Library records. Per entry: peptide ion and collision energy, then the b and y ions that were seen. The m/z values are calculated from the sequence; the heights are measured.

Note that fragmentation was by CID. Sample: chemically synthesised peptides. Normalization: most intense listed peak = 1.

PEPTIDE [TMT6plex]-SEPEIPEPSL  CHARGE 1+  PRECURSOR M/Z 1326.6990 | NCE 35
446.245:0.14 <b2>
542.282:0.07 <y5>
543.298:0.03 <b3>
655.366:0.02 <y6>
672.340:0.60 <b4>
784.409:0.01 <y7>
785.424:1.00 <b5>
881.461:0.14 <y8>
882.477:0.04 <b6>
1010.504:0.02 <y9>
1011.520:0.54 <b7>
1108.572:0.01 <b8>
1195.604:0.08 <b9>

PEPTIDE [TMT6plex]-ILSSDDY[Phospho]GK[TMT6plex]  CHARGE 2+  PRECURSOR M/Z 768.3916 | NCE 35
343.254:0.92 <b1>
376.276:0.17 <y1>
433.297:0.14 <y2>
456.338:0.94 <b2>
497.210:0.01 <y6^2>
540.726:0.03 <y7^2>
543.370:0.44 <b3>
597.268:0.09 <y8^2>
630.402:0.16 <b4>
676.327:1.00 <y3>
745.429:1.00 <b5>
791.354:0.87 <y4>
860.456:0.93 <b6>
906.381:0.25 <y5>
993.413:0.38 <y6>
1080.445:0.72 <y7>
1103.486:0.06 <b7>
1160.507:0.05 <b8>
1193.529:0.58 <y8>

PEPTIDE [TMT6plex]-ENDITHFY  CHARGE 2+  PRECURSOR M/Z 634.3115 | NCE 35
329.150:0.09 <y2>
359.213:0.01 <b1>
466.208:0.10 <y3>
470.240:0.73 <b6^2>
543.775:1.00 <b7^2>
567.256:0.04 <y4>
588.283:0.27 <b3>
680.340:0.11 <y5>
701.367:0.12 <b4>
802.414:0.39 <b5>
939.473:0.16 <b6>

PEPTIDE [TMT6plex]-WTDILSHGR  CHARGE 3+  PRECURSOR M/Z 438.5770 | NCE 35
175.119:0.02 <y1>
185.103:0.08 <y3^2>
228.619:0.15 <y4^2>
232.140:0.09 <y2>
285.161:0.20 <y5^2>
341.703:0.49 <y6^2>
369.199:0.25 <y3>
416.250:0.03 <b1>
456.231:1.00 <y4>
517.297:0.02 <b2>
541.795:0.03 <b7^2>
569.315:0.36 <y5>
570.306:0.11 <b8^2>
632.324:0.79 <b3>
682.399:0.01 <y6>
745.408:0.58 <b4>
858.492:0.07 <b5>
945.524:0.02 <b6>

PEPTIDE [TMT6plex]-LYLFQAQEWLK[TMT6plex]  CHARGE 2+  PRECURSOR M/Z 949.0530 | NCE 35
343.254:0.43 <b1>
376.276:0.64 <y1>
489.360:0.46 <y2>
506.318:0.84 <b2>
619.402:0.93 <b3>
675.439:0.84 <y3>
766.470:0.67 <b4>
804.482:0.44 <y4>
894.529:0.89 <b5>
932.540:0.46 <y5>
965.566:0.46 <b6>
1003.577:0.88 <y6>
1093.624:0.45 <b7>
1131.636:0.58 <y7>
1222.667:0.81 <b8>
1278.704:1.00 <y8>
1391.788:0.55 <y9>
1408.746:0.39 <b9>
1521.830:0.47 <b10>
1554.852:0.69 <y10>

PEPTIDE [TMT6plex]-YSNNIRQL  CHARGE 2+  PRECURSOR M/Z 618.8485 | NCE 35
393.234:0.24 <b1>
416.262:0.12 <y3>
480.266:0.15 <b2>
489.272:1.00 <b6^2>
529.346:0.12 <y4>
553.301:0.65 <b7^2>
594.308:0.18 <b3>
643.389:0.09 <y5>
708.351:0.47 <b4>
757.432:0.09 <y6>
821.435:0.44 <b5>
844.464:0.38 <y7>
977.537:0.03 <b6>

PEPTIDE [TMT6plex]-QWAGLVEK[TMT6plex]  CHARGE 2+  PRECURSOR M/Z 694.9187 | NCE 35
358.229:0.58 <b1>
359.239:0.05 <y4^2>
376.276:0.46 <y1>
505.318:0.43 <y2>
516.308:0.15 <y7^2>
544.308:0.43 <b2>
604.387:0.39 <y3>
615.345:0.49 <b3>
672.367:0.28 <b4>
717.471:0.14 <y4>
774.492:0.71 <y5>
785.451:0.39 <b5>
845.529:0.66 <y6>
884.519:0.38 <b6>
1013.562:0.42 <b7>
1031.609:1.00 <y7>

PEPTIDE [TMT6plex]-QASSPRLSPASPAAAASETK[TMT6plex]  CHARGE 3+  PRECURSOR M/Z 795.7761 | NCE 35
358.229:0.22 <b1>
376.276:0.27 <y1>
428.746:0.08 <b6^2>
429.266:0.17 <b2>
477.323:0.63 <y2>
485.288:0.04 <b7^2>
489.277:0.01 <y8^2>
516.298:0.11 <b3>
528.804:0.10 <b8^2>
537.803:0.07 <y9^2>
577.330:0.03 <b9^2>
581.319:0.02 <y10^2>
603.330:0.17 <b4>
606.366:0.29 <y3>
612.849:0.09 <b10^2>
616.838:0.05 <y11^2>
656.365:0.43 <b11^2>
665.364:0.08 <y12^2>
693.398:0.88 <y4>
700.383:0.06 <b5>
704.891:0.42 <b12^2>
708.880:0.07 <y13^2>
740.409:0.50 <b13^2>
764.435:1.00 <y5>
765.422:0.28 <y14^2>
775.928:0.58 <b14^2>
811.447:0.93 <b15^2>
835.472:0.46 <y6>
843.473:0.02 <y15^2>
846.965:0.57 <b16^2>
856.484:0.04 <b6>
890.481:0.40 <b17^2>
891.999:0.11 <y16^2>
906.509:0.25 <y7>
935.515:0.13 <y17^2>
955.003:0.69 <b18^2>
969.568:0.04 <b7>
977.547:0.12 <y8>
979.031:0.26 <y18^2>
1005.526:0.15 <b19^2>
1014.550:0.54 <y19^2>
1056.600:0.09 <b8>
1074.599:0.43 <y9>
1153.653:0.01 <b9>
1161.631:0.10 <y10>
1224.690:0.07 <b10>
1232.668:0.04 <y11>
1311.722:0.19 <b11>
1329.721:0.09 <y12>
1416.753:0.05 <y13>
1479.812:0.04 <b13>
1529.837:0.02 <y14>
1550.849:0.03 <b14>
1621.886:0.02 <b15>
1692.923:0.02 <b16>
1779.955:0.01 <b17>

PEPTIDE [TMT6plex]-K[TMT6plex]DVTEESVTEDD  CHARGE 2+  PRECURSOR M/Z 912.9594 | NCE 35
479.162:0.02 <y4>
580.832:0.20 <b6^2>
587.428:0.03 <b1>
624.348:0.31 <b7^2>
665.262:0.25 <y6>
673.882:0.29 <b8^2>
702.455:0.21 <b2>
724.406:0.22 <b9^2>
788.927:0.32 <b10^2>
794.305:0.01 <y7>
801.523:0.05 <b3>
846.441:1.00 <b11^2>
1031.614:0.07 <b5>
1123.464:0.01 <y10>
1160.656:0.09 <b6>
1247.688:0.04 <b7>
1346.757:0.07 <b8>

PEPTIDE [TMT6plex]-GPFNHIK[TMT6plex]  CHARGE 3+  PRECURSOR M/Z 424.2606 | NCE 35
287.192:0.01 <b1>
313.713:0.19 <y3^2>
370.734:0.03 <y4^2>
376.276:1.00 <y1>
384.244:0.08 <b2>
391.711:0.67 <b5^2>
448.253:0.28 <b6^2>
489.360:0.51 <y2>
492.795:0.01 <y6^2>
531.313:0.07 <b3>
626.419:0.03 <y3>
645.356:0.47 <b4>
782.415:0.07 <b5>

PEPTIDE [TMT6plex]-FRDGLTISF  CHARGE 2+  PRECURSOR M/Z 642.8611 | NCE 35
253.118:0.17 <y2>
353.198:0.03 <b4^2>
366.202:0.05 <y3>
377.239:0.12 <b1>
409.740:0.09 <b5^2>
454.745:0.20 <y8^2>
460.264:0.24 <b6^2>
467.250:0.03 <y4>
516.806:0.42 <b7^2>
533.340:0.20 <b2>
560.322:1.00 <b8^2>
580.334:0.02 <y5>
648.367:0.67 <b3>
705.388:0.02 <b4>
752.383:0.02 <y7>
818.472:0.05 <b5>
908.484:0.05 <y8>
919.520:0.09 <b6>
1032.604:0.19 <b7>
1119.636:0.04 <b8>

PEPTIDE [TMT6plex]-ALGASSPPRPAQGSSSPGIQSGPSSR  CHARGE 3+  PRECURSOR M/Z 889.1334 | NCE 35
301.207:0.17 <b1>
414.291:0.14 <b2>
446.236:0.04 <y4>
471.313:0.12 <b3>
493.257:0.04 <y10^2>
503.257:0.05 <y5>
533.814:0.27 <b9^2>
542.350:0.13 <b4>
590.289:0.08 <y6>
617.859:0.04 <b11^2>
629.382:0.16 <b5>
681.888:0.05 <b12^2>
710.399:0.04 <b13^2>
716.414:0.28 <b6>
718.348:0.06 <y7>
751.863:0.01 <y16^2>
753.915:0.05 <b14^2>
797.431:0.10 <b15^2>
800.390:0.05 <y17^2>
831.432:0.07 <y8>
840.947:0.25 <b16^2>
878.440:0.02 <y18^2>
917.984:0.12 <b18^2>
926.967:0.01 <y19^2>
974.526:0.12 <b19^2>
975.493:0.35 <y20^2>
985.506:0.23 <y10>
1019.009:0.15 <y21^2>
1038.555:0.29 <b20^2>
1062.525:0.42 <y22^2>
1066.621:0.03 <b9>
1072.538:0.11 <y11>
1082.071:0.06 <b21^2>
1098.044:0.21 <y23^2>
1110.582:0.15 <b22^2>
1126.554:1.00 <y24^2>
1159.570:0.08 <y12>
1183.096:0.99 <y25^2>
1202.625:0.05 <b24^2>
1234.711:0.01 <b11>
1246.141:0.16 <b25^2>
1246.602:0.22 <y13>
1303.624:0.11 <y14>
1362.769:0.01 <b12>
1431.682:0.02 <y15>
1506.823:0.01 <b14>
1599.772:0.22 <y17>
1680.887:0.02 <b16>

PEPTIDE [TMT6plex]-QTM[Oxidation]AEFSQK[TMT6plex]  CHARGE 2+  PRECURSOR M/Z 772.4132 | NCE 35
358.229:0.64 <b1>
376.276:0.47 <y1>
459.276:0.37 <b2>
504.334:0.27 <y2>
543.279:0.02 <y7^2>
591.366:0.62 <y3>
593.802:0.02 <y8^2>
606.312:0.18 <b3>
677.349:0.17 <b4>
738.435:1.00 <y4>
806.392:0.42 <b5>
867.477:0.47 <y5>
938.514:0.64 <y6>
953.460:0.24 <b6>
1040.492:0.13 <b7>
1085.550:0.17 <y7>
1168.551:0.25 <b8>
1186.598:0.55 <y8>